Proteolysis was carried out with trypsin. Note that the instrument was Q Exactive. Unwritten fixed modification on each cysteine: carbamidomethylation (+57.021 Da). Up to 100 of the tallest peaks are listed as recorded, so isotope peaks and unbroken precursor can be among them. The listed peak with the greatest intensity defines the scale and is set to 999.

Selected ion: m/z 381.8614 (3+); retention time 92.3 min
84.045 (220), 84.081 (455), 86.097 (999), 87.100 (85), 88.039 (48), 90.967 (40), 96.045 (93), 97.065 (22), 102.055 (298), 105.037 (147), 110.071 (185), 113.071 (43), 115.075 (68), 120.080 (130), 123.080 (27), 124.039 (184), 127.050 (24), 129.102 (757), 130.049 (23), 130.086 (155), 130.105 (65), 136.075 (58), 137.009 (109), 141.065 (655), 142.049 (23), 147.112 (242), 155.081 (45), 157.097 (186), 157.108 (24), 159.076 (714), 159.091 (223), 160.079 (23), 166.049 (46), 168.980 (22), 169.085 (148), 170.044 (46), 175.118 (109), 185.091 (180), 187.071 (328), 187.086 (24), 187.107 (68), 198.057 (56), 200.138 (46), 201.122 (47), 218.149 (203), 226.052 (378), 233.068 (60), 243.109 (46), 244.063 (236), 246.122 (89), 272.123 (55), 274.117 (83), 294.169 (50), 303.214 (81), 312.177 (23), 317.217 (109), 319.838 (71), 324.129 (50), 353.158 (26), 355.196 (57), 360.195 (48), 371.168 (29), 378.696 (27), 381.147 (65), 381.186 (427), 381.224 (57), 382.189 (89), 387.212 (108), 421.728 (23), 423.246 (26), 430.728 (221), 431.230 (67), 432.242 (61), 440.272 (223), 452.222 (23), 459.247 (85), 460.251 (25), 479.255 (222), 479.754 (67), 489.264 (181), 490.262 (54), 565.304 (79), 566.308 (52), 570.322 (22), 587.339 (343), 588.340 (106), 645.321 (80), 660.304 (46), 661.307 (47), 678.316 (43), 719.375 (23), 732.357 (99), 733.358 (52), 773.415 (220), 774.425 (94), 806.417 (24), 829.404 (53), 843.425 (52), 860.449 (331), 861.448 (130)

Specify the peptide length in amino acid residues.
Length: 9 residues.

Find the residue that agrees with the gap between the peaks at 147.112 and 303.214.
The match is arginine (R): gap 156.102, residue mass 156.101.

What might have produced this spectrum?
GEPSWFHRK
P(correct): 0.99

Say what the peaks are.
129.102 [y1-18]; 159.076 [a2]; 84.081 [K-17 immonium]; 587.339 [y4]; 860.449 [y6]; 187.071 [b2]; 102.055 [E immonium]; 147.112 [y1]; 159.091 [W immonium]; 440.272 [y3]; 479.255 [y7(2+)]; 430.728 [y6(2+)]; 773.415 [y5]; 84.045 [E-18 immonium]; 110.071 [H immonium]; 130.086 [y1-17]; 120.080 [F immonium]; 861.448 [y6 13C]; 387.212 [y5(2+)]; 588.340 [y4 13C]; 774.425 [y5 13C]; 303.214 [y2]; 319.838 [y7(3+)]; 479.754 [y7(2+) 13C]; 431.230 [y6(2+) 13C]; 130.105 [y1-18 13C]; 843.425 [y6-17]; 294.169 [y4(2+)]; 371.168 [internal PSW]; 378.696 [y5-17(2+)]; 423.246 [y3-17]; 353.158 [internal PSW-18]; 160.079 [a2 13C]; 421.728 [y6-18(2+)]